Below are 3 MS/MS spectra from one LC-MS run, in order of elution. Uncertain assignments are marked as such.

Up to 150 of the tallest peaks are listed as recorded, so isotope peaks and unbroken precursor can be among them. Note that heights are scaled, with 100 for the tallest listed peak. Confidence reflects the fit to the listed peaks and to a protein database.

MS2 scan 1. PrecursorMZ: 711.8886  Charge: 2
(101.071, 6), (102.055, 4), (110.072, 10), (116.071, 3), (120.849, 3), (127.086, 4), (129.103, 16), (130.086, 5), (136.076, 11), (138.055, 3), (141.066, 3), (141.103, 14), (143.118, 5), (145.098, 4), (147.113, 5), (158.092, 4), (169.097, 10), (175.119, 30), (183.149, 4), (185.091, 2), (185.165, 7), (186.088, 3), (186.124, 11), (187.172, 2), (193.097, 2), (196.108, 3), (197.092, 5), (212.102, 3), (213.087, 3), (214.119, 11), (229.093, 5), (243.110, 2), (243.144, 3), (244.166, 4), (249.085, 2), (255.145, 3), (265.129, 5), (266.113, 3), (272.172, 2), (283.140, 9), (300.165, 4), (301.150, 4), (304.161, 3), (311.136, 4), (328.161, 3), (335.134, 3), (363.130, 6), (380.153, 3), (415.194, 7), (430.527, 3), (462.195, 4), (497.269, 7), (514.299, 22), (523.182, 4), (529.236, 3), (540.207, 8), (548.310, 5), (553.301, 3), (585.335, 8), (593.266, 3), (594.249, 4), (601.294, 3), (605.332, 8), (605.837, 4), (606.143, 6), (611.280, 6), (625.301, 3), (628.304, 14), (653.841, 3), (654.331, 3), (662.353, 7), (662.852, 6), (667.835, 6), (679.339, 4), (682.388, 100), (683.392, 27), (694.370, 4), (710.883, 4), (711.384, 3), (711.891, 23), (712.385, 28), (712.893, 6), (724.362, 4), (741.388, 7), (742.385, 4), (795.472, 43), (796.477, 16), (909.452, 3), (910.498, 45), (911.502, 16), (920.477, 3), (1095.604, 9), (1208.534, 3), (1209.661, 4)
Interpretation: VNNK[+57.0215]DLPAPIER - 75%
Peak annotations:
102.055 imm E
141.103 int. PA-28
158.092 y1-17
169.097 int. PA
175.119 y1
186.124 a2
196.108 b2-18
197.092 b2-17
214.119 b2
229.093 int. NN
300.165 a3
301.150 int. K[+57.0215]D
304.161 y2
311.136 b3-17
328.161 b3
415.194 int. NK[+57.0215]D
497.269 y4-17
514.299 y4
529.236 int. NNK[+57.0215]D
548.310 y9^2
585.335 y5
605.332 y10^2
605.837 y10^2+i
611.280 b5-17
628.304 b5
653.841 y11-17^2
662.353 y11^2
662.852 y11^2+i
682.388 y6
683.392 y6+i
711.891 prec^2
724.362 b6-17
741.388 b6
742.385 b6+i
795.472 y7
796.477 y7+i
910.498 y8
911.502 y8+i
1209.661 y10

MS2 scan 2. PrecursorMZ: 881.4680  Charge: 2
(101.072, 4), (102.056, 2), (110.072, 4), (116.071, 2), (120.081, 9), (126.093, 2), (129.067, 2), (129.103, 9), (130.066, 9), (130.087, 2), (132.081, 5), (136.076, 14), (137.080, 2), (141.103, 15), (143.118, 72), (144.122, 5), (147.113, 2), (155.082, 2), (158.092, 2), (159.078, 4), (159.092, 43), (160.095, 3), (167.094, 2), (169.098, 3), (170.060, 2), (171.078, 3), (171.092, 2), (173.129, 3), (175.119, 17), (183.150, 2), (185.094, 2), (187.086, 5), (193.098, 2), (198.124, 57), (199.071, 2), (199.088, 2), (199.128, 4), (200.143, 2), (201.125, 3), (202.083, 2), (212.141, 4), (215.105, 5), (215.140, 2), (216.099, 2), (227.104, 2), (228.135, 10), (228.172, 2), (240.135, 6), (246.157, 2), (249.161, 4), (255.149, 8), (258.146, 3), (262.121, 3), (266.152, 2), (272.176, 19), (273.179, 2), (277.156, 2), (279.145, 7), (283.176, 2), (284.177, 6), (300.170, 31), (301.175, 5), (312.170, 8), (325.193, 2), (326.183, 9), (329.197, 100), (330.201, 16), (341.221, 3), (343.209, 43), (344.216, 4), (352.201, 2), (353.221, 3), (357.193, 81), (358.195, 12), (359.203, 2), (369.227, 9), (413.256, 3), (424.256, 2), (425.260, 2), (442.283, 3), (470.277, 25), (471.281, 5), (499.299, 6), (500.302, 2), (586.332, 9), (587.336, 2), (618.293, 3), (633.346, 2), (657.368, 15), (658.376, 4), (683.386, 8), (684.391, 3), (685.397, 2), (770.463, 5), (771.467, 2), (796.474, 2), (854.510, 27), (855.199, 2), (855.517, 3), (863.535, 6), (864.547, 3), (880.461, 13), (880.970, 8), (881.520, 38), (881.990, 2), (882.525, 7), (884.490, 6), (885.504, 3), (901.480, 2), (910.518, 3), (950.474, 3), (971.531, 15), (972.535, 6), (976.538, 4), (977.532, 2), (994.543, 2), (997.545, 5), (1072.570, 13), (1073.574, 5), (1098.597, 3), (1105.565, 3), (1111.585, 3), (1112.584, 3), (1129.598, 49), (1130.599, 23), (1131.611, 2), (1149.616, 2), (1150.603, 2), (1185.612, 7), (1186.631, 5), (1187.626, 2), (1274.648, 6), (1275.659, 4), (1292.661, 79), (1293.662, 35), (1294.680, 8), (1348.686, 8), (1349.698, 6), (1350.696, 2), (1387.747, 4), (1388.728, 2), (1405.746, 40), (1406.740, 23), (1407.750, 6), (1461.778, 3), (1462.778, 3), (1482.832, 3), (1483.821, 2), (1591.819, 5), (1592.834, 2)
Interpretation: [+57.0215]-LWIYGTSNLASGVPAR - 80%
Peak annotations:
136.076 imm Y
137.080 imm Y+i
141.103 int. PA-28
143.118 a1
144.122 a1+i
158.092 y1-17
159.078 int. GT
159.092 imm W
160.095 imm W+i
169.098 int. PA
175.119 y1
202.083 int. SN
216.099 int. ASG
228.135 int. NL
246.157 y2
249.161 int. IY-28
272.176 int. WI-28
273.179 int. WI-28+i
277.156 int. IY
300.170 int. WI
301.175 int. WI+i
326.183 y3-17
329.197 a2
330.201 a2+i
343.209 y3
344.216 y3+i
357.193 b2
358.195 b2+i
442.283 y4
470.277 b3
471.281 b3+i
499.299 y5
500.302 y5+i
586.332 y6
587.336 y6+i
633.346 b4
657.368 y7
658.376 y7+i
884.490 y9
971.531 y10
972.535 y10+i
1072.570 y11
1073.574 y11+i
1105.565 b9
1111.585 y12-18
1112.584 y12-18+i
1129.598 y12
1130.599 y12+i
1131.611 y12+2i
1274.648 y13-18
1275.659 y13-18+i
1292.661 y13
1293.662 y13+i
1387.747 y14-18
1388.728 y14-17
1405.746 y14
1406.740 y14+i
1407.750 y14+2i
1591.819 y15
1592.834 y15+i

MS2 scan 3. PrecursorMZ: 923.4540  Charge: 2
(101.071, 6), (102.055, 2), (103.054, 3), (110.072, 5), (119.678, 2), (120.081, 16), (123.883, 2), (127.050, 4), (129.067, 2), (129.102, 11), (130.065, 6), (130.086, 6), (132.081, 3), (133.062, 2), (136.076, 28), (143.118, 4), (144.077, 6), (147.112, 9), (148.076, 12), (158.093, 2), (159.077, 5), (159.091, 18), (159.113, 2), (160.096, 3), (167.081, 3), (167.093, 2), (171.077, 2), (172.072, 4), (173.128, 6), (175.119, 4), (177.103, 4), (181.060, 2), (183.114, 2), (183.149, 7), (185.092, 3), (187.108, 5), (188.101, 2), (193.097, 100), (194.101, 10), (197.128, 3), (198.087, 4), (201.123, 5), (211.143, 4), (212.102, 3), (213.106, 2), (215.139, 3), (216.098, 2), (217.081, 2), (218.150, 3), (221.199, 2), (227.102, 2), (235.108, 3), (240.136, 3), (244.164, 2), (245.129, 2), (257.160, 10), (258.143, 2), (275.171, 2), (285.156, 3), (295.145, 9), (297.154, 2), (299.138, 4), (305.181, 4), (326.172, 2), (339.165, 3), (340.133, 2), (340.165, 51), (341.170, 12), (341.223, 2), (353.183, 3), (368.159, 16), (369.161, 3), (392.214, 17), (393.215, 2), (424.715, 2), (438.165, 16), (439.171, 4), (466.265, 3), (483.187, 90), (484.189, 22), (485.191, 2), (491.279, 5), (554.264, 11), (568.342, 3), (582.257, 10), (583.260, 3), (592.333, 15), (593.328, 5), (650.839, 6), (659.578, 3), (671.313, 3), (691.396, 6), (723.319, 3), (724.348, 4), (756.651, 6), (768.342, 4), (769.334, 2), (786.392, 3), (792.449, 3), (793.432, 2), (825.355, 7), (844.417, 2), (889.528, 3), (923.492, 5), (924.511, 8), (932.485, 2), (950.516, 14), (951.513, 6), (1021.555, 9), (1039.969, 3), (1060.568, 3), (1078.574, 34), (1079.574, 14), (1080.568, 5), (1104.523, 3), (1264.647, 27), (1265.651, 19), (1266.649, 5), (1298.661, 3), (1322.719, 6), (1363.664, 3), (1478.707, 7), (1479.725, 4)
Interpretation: GYFDVWGAGTTVTVSSAK - 99%
Termini: one end was not made by the enzyme
Peak annotations:
101.071 int. GA-28
120.081 imm F
129.067 int. GA
129.102 y1-18
130.086 y1-17
136.076 imm Y
147.112 y1
159.077 int. GT
159.091 imm W
159.113 int. VS-28
160.096 imm W+i
187.108 int. VS
193.097 a2
194.101 a2+i
201.123 y2-17
218.150 y2
305.181 y3
340.165 a3
341.170 a3+i
368.159 b3
369.161 b3+i
392.214 y4
393.215 y4+i
483.187 b4
484.189 b4+i
485.191 b4+2i
491.279 y5
554.264 a5
582.257 b5
583.260 b5+i
592.333 y6
691.396 y7
768.342 b6
792.449 y8
825.355 b7
950.516 y10
951.513 y10+i
1021.555 y11
1060.568 y12-18
1078.574 y12
1079.574 y12+i
1080.568 y12+2i
1264.647 y13
1265.651 y13+i
1266.649 y13+2i

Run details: Protease used: trypsin. Instrument used: Q Exactive HF. Fragmentation used: HCD.